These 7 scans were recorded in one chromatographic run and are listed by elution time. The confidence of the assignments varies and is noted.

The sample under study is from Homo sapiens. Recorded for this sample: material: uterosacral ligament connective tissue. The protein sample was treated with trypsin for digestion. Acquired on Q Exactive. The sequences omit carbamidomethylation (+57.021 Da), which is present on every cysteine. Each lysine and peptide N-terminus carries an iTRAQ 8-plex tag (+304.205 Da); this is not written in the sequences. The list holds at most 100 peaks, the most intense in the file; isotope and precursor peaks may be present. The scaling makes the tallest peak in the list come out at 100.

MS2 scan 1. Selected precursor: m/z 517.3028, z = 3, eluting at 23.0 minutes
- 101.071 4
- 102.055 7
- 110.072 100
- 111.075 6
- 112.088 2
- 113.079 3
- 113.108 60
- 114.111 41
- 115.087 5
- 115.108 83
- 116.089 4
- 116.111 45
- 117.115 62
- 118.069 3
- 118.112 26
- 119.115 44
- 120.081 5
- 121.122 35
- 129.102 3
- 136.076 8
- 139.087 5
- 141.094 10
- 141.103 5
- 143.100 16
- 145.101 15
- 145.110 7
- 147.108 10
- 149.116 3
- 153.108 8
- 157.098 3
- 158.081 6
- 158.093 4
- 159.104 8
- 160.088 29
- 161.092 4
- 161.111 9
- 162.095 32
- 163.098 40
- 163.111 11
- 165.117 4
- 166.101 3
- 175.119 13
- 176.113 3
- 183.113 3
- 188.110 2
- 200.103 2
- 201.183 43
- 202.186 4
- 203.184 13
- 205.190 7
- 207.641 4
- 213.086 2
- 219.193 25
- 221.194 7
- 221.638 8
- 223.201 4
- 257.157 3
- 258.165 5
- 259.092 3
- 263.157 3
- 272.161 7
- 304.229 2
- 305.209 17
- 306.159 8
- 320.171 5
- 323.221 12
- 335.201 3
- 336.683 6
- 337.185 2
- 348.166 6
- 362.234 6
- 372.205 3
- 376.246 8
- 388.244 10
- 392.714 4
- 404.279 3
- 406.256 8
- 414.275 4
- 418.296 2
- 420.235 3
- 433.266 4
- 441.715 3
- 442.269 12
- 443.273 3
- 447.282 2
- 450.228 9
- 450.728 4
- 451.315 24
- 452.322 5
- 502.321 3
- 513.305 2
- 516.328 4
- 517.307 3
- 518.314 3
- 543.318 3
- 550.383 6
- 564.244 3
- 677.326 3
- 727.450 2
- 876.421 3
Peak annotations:
451.315,y1 +K
550.383,y2 +V
442.269,b1 +H
221.638,b1++
335.201,b3++ +LN
392.714,b4++ +D
450.228,b5++ +D
441.715,b5-NH3++
414.275,a1
110.072,imm(H)
305.209,cleaved tag
113.108,tag reporter
114.111,tag reporter
115.108,tag reporter
116.111,tag reporter
117.115,tag reporter
118.112,tag reporter
119.115,tag reporter
121.122,tag reporter
111.075,imm(H) 13C
443.273,b1 13C
450.728,b5++ 13C
452.322,y1 13C
Proposed peptides:
#1 HLNDDVVK picked at isotope +2 - 75%

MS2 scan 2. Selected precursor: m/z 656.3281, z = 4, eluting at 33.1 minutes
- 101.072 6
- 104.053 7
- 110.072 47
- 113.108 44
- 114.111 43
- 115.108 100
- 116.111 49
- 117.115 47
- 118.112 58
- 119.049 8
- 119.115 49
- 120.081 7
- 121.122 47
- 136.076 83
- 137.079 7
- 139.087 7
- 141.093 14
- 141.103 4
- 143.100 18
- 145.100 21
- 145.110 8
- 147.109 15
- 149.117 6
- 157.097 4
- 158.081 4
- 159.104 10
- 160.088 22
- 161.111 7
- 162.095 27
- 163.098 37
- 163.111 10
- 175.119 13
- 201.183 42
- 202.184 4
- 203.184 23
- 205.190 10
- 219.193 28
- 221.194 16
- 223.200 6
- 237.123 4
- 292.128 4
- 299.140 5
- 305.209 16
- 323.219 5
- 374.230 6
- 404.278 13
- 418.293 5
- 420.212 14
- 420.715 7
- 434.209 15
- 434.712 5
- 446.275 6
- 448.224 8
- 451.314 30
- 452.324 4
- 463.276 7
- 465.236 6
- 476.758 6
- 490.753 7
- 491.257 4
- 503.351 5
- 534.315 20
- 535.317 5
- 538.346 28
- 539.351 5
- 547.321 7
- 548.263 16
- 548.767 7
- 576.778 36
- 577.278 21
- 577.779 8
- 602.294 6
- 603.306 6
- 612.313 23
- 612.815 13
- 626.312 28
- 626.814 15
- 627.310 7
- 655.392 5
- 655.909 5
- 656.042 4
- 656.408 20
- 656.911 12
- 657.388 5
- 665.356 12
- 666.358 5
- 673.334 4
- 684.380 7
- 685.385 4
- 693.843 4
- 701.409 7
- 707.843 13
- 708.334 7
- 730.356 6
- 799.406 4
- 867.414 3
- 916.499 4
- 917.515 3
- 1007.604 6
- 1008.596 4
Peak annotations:
451.314,y1 +K
538.346,y2 +S
701.409,y3 +Y
916.499,y6 +GGT
465.236,b1 +C
602.294,b2 +H
673.334,b3 +A
730.356,b4 +G
867.414,b5 +H
434.209,b5++
490.753,b6++ +L
548.263,b7++ +N[Deamidated]
576.778,b8++ +G
626.312,b9++ +V
707.843,b10++ +Y
684.380,y3-NH3
101.072,imm(Q)
110.072,imm(H)
136.076,imm(Y)
305.209,cleaved tag
113.108,tag reporter
114.111,tag reporter
115.108,tag reporter
116.111,tag reporter
117.115,tag reporter
118.112,tag reporter
119.115,tag reporter
121.122,tag reporter
137.079,imm(Y) 13C
434.712,b5++ 13C
491.257,b6++ 13C
539.351,y2 13C
548.767,b7++ 13C
577.278,b8++ 13C
577.779,b8++ 13C2
626.814,b9++ 13C
627.310,b9++ 13C2
685.385,y3-NH3 13C
Proposed peptides:
#1 CHAGHLN[Deamidated]GVYYQGGTYSK picked at isotope +1 - 90%
Monoisotopic mass: 2620.2954 Da; Bonds covered: 14 of 17; From protein: Fibrinogen gamma chain (FGG, P02679)

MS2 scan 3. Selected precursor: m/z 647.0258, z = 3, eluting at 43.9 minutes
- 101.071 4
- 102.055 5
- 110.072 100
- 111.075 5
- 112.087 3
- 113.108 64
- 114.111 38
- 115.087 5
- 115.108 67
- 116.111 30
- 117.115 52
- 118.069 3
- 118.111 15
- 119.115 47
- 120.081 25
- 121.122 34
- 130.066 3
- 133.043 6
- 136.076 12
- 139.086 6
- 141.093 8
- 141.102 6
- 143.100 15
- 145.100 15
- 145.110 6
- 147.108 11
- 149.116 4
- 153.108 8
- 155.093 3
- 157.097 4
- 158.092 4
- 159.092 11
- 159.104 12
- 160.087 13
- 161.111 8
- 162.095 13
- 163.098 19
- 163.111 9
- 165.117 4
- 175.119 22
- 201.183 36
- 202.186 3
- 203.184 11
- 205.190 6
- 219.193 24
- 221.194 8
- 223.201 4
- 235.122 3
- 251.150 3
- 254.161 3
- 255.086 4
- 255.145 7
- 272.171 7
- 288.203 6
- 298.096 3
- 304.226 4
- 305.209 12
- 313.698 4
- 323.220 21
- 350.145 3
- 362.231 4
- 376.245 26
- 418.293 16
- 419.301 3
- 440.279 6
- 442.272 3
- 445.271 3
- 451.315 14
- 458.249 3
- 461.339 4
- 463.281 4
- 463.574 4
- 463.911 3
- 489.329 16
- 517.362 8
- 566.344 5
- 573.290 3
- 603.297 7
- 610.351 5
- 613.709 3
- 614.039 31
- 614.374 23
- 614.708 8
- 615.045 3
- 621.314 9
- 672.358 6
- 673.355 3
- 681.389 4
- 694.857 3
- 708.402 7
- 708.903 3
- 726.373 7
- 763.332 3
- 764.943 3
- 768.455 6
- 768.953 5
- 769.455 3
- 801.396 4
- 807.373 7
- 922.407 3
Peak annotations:
175.119,y1 +R
573.290,y4 +FNH
672.358,y5 +V
801.396,y6 +E
418.293,b1 +I
517.362,b2 +V
158.092,y1-NH3
101.071,imm(Q)
102.055,imm(E)
110.072,imm(H)
112.087,imm(R-NH3)
113.108,tag reporter
114.111,tag reporter
115.108,tag reporter
116.111,tag reporter
117.115,tag reporter
118.111,tag reporter
119.115,tag reporter
121.122,tag reporter
111.075,imm(H) 13C
419.301,b1 13C
673.355,y5 13C
Proposed peptides:
#1 IVLQNGAHEVFNHR picked at isotope +1 - 85%
Monoisotopic mass: 1937.0538 Da; Bonds covered: 6 of 13; From protein: Quinone oxidoreductase (CRYZ, Q08257)

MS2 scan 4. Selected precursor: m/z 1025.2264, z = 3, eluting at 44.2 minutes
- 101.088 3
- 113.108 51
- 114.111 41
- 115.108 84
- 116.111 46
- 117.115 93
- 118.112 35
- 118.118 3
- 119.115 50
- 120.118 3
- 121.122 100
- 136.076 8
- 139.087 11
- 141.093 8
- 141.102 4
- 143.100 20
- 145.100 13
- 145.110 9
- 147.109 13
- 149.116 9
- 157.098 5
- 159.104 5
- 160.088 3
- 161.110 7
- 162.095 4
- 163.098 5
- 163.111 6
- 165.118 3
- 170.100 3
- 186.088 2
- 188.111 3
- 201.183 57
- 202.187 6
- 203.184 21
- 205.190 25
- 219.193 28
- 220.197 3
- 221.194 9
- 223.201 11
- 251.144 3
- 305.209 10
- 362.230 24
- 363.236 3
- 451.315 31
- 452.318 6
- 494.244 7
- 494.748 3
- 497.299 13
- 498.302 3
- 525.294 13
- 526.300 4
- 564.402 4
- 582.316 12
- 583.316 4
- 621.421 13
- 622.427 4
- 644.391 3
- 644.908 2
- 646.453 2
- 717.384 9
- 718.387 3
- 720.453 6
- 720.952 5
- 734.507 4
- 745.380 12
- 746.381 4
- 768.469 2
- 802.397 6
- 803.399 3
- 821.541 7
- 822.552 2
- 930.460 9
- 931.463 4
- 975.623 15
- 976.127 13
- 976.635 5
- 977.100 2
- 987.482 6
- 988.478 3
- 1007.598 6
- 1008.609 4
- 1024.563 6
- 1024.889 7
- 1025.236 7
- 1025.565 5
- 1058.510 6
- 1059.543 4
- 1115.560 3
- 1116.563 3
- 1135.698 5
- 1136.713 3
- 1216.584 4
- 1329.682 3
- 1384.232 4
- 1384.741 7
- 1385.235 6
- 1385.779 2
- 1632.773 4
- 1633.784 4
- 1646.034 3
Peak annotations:
451.315,y1 +K
564.402,y2 +I
621.421,y3 +G
734.507,y4 +L
821.541,y5 +S
1007.598,y7 +GE
720.453,y8++ +K
362.230,b1 +G
525.294,b2 +Y
582.316,b3 +G
745.380,b4 +Y
802.397,b5 +G
930.460,b6 +Q
987.482,b7 +G
1058.510,b8 +A
1216.584,b10 +GT
1329.682,b11 +L
1632.773,b14 +STD
497.299,a2
717.384,a4
1024.563,p+++
186.088,internal GAG
136.076,imm(Y)
305.209,cleaved tag
113.108,tag reporter
114.111,tag reporter
115.108,tag reporter
116.111,tag reporter
117.115,tag reporter
118.112,tag reporter
118.118,tag reporter
119.115,tag reporter
120.118,tag reporter
121.122,tag reporter
363.236,b1 13C
452.318,y1 13C
498.302,a2 13C
526.300,b2 13C
583.316,b3 13C
622.427,y3 13C
718.387,a4 13C
720.952,y8++ 13C
746.381,b4 13C
803.399,b5 13C
931.463,b6 13C
988.478,b7 13C
1008.609,y7 13C
1024.889,p+++ 13C
1633.784,b14 13C
Proposed peptides:
#1 GYGYGQGAGTLSTDKGESLGIK picked at isotope +2 - 99%
Monoisotopic mass: 3070.6703 Da; Bonds covered: 17 of 21; From protein: Cysteine and glycine-rich protein 1 (CSRP1, P21291)

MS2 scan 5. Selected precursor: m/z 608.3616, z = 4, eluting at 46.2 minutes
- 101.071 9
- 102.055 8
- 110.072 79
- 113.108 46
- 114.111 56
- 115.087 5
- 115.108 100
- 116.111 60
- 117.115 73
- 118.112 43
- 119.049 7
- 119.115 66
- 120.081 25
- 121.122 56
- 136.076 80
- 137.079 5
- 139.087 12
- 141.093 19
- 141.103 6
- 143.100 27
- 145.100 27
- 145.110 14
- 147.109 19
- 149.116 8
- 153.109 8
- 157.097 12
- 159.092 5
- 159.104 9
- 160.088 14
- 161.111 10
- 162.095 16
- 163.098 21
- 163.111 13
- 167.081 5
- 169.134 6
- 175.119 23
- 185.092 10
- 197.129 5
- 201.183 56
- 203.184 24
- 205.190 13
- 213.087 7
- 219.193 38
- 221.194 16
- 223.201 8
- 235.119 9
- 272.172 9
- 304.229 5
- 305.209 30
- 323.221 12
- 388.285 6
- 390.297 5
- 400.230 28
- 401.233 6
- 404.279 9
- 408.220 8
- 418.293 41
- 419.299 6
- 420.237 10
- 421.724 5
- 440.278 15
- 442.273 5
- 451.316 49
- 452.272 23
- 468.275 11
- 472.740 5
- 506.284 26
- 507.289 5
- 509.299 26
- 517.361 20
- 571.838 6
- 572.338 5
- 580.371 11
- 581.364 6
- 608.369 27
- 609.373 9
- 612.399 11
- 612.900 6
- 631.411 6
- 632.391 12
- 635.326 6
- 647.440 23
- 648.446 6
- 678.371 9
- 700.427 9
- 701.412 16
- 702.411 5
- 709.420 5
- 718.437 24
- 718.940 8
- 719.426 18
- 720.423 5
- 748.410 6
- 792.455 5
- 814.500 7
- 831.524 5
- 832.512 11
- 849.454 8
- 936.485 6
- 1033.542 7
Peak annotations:
451.316,y1 +K
647.440,y3 +PV
612.399,y6++ +GSK
718.437,y8++ +PD
418.293,b1 +L
517.361,b2 +V
632.391,b3 +N[Deamidated]
719.426,b4 +S
832.512,b5 +L
709.420,y8-H2O++
701.412,b4-H2O
814.500,b5-H2O
390.297,a1
136.076,imm(Y)
305.209,cleaved tag
113.108,tag reporter
114.111,tag reporter
115.108,tag reporter
116.111,tag reporter
117.115,tag reporter
118.112,tag reporter
119.115,tag reporter
121.122,tag reporter
137.079,imm(Y) 13C
419.299,b1 13C
612.900,y6++ 13C
648.446,y3 13C
702.411,b4-H2O 13C
718.940,y8++ 13C
720.423,b4 13C
Proposed peptides:
#1 LVN[Deamidated]SLYPDGSKPVK - 98%
Monoisotopic mass: 2429.4298 Da; Bonds covered: 9 of 13; From protein: Transgelin (TAGLN, Q01995)

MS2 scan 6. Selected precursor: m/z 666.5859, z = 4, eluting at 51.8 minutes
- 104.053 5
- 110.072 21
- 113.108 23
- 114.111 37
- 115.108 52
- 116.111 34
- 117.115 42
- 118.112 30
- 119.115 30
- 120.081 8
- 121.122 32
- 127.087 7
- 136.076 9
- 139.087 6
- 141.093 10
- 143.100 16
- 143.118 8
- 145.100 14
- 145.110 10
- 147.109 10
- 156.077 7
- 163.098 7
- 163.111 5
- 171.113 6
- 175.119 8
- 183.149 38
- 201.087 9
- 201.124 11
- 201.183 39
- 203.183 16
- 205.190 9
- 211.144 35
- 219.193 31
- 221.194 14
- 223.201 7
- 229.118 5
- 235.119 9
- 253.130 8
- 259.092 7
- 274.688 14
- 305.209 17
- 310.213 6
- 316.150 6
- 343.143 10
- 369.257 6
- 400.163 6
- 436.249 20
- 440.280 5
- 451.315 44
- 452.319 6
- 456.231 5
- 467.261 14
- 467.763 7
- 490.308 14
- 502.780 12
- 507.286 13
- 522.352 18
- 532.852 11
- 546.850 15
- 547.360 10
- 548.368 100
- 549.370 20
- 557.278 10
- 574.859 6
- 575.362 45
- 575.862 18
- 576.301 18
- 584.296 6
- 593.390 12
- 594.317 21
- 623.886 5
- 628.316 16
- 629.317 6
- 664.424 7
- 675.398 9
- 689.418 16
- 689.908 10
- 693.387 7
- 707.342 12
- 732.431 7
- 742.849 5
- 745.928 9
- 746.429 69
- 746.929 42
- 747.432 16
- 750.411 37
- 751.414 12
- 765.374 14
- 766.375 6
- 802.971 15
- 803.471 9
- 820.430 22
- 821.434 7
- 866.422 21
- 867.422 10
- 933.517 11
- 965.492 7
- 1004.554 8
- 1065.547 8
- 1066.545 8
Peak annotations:
175.119,y1 +R
456.231,y4 +SHG
557.278,y5 +T
628.316,y6 +A
765.374,y7 +H
866.422,y8 +T
965.492,y9 +V
584.296,y11++ +TT
742.849,y14++ +AMD
436.249,b1 +M
507.286,b2 +A
594.317,b3 +S
693.387,b4 +V
750.411,b5 +G
1065.547,b8 +LSD
316.150,internal LSD
104.053,imm(M)
110.072,imm(H)
113.108,tag reporter
114.111,tag reporter
115.108,tag reporter
116.111,tag reporter
117.115,tag reporter
118.112,tag reporter
119.115,tag reporter
121.122,tag reporter
629.317,y6 13C
751.414,b5 13C
766.375,y7 13C
867.422,y8 13C
1066.545,b8 13C
Proposed peptides:
#1 MASVGLSDIAMDTTVTHATSHGR picked at isotope +1 - 99%
Monoisotopic mass: 2661.3157 Da; Bonds covered: 15 of 22; From protein: Basement membrane-specific heparan sulfate proteoglycan core protein (HSPG2, P98160)

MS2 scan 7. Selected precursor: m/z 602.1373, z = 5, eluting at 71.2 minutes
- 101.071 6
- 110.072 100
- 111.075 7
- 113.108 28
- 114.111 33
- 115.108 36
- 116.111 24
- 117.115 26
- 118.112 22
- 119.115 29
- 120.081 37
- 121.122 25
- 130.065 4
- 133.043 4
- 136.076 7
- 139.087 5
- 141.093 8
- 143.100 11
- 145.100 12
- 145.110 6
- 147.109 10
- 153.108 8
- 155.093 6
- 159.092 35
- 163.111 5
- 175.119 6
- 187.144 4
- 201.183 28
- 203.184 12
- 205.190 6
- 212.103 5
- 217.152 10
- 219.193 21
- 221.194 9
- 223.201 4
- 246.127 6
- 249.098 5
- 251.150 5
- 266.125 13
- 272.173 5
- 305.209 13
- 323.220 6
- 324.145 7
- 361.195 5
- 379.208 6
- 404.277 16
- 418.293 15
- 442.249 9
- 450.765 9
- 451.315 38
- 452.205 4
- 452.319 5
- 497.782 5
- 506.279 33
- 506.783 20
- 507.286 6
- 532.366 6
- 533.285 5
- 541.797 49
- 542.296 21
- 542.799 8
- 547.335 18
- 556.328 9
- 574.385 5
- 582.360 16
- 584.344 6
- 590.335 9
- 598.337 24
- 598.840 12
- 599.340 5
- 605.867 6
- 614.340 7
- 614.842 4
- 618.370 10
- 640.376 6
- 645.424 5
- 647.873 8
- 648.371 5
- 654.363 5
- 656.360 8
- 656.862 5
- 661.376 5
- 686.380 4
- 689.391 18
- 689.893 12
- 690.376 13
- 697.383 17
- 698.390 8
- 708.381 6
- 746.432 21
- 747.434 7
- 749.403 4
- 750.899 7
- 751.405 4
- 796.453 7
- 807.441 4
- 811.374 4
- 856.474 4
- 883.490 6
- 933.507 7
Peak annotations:
451.315,y1 +K
582.360,y2 +M
697.383,y3 +D
796.453,y4 +V
933.507,y5 +H
656.360,y8++ +HQL
749.403,y9++ +W
856.474,y11++ +TL
418.293,b1 +L
547.335,b2 +E
618.370,b3 +A
746.432,b4 +Q
883.490,b5 +H
442.249,b5++
506.279,b6++ +Q
541.797,b7++ +A
598.337,b8++ +L
647.873,b9++ +V
533.285,b7-NH3++
689.391,b10-H2O++
251.150,internal LH
266.125,internal QH
324.145,internal WH
379.208,internal HQL
452.205,internal WHQ
101.071,imm(Q)
110.072,imm(H)
159.092,imm(W)
305.209,cleaved tag
113.108,tag reporter
114.111,tag reporter
115.108,tag reporter
116.111,tag reporter
117.115,tag reporter
118.112,tag reporter
119.115,tag reporter
121.122,tag reporter
111.075,imm(H) 13C
452.319,y1 13C
506.783,b6++ 13C
507.286,b6++ 13C2
542.296,b7++ 13C
542.799,b7++ 13C2
598.840,b8++ 13C
599.340,b8++ 13C2
648.371,b9++ 13C
656.862,y8++ 13C
689.893,b10-H2O++ 13C
698.390,y3 13C
747.434,b4 13C
Proposed peptides:
#1 LEAQHQALVTLWHQLHVDMK picked at isotope +1 - 99%
Monoisotopic mass: 3004.6530 Da; Bonds covered: 16 of 19; From protein: Plectin (PLEC, Q15149)